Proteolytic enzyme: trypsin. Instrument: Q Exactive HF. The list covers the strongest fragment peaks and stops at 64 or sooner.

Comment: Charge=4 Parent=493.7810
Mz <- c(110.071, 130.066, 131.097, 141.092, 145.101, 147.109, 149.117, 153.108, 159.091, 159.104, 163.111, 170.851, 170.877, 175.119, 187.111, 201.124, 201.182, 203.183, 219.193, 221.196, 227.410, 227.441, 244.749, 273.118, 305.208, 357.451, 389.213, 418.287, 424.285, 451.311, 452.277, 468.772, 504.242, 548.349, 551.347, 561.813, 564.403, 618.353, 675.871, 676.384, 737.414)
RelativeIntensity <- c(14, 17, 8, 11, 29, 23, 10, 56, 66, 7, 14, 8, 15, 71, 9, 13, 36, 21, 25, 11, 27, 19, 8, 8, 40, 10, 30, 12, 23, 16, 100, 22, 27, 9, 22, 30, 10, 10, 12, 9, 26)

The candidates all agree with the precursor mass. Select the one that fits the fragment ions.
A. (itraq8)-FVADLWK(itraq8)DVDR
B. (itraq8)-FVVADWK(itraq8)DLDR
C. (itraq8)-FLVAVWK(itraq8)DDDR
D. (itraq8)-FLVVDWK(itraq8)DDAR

Answer: A

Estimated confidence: 0.99
Annotated peaks: 175.119 -> y(1), 389.213 -> y(3), 504.242 -> y(4), 468.772 -> y(5)++, 561.813 -> y(6)++, 618.353 -> y(7)++, 675.871 -> y(8)++, 452.277 -> b(1), 551.347 -> b(2), 737.414 -> b(4), 273.118 -> y(2)-NH3, 424.285 -> a(1), 159.091 -> Imm-W